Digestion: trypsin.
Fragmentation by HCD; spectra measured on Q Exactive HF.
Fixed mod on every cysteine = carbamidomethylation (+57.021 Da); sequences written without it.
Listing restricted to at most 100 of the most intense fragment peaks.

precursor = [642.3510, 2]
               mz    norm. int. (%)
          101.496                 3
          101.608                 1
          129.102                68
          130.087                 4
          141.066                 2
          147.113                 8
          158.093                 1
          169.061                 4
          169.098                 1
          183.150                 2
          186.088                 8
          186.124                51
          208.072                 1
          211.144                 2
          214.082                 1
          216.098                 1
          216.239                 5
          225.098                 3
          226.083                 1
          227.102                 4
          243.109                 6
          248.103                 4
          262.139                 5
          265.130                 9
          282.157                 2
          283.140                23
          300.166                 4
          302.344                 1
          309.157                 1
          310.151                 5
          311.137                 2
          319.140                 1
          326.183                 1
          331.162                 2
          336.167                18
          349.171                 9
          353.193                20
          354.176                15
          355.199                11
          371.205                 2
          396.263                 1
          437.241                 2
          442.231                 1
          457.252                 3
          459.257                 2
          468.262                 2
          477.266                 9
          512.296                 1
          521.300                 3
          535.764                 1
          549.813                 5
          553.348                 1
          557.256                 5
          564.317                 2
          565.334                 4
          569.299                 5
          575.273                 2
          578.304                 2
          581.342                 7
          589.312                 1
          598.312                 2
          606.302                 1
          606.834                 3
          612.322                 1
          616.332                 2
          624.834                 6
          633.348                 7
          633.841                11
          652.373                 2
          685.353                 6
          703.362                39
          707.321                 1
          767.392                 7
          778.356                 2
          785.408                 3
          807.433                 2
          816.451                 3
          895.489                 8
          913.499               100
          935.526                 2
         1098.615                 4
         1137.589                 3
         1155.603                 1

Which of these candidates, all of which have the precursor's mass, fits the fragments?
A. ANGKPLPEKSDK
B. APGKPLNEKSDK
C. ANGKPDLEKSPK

Option A, ANGKPLPEKSDK. Per candidate, the matched b and y ions number 22 for A, 12 for B and 14 for C.

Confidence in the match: 0.99
Peak annotations: y1-H2O (129.102); y1-NH3 (130.087); y1 (147.113); a2 (158.093); b2-NH3 (169.061); int(PL-CO) (183.150); b2 (186.088); int(GK) (186.124); int(PL) (211.144); b3-H2O (225.098); b3-NH3 (226.083); int(PE) (227.102); b3 (243.109); y2 (262.139); int(NGK) (300.166); y3-H2O (331.162); y3 (349.171); b4-H2O (353.193); b4-NH3 (354.176); int(PEK) (355.199); b4 (371.205); int(GKPL) (396.263); int(PLPE) (437.241); int(PEKS) (442.231); y8²⁺ (457.252); y4-H2O (459.257); b5 (468.262); y4 (477.266); y9-H2O²⁺ (512.296); y9²⁺ (521.300); y10²⁺ (549.813); a6 (553.348); int(PEKSD) (557.256); b6-NH3 (564.317); int(PLPEK) (565.334); b11²⁺ (569.299); b6 (581.342); y11-NH3²⁺ (598.312); y5 (606.302); y11²⁺ (606.834); precursor-H2O²⁺ (633.348); precursor-NH3²⁺ (633.841); y6-H2O (685.353); y6 (703.362); b8 (807.433); y7 (816.451); y8-H2O (895.489); y8 (913.499); b9 (935.526); y10 (1098.615); b11 (1137.589)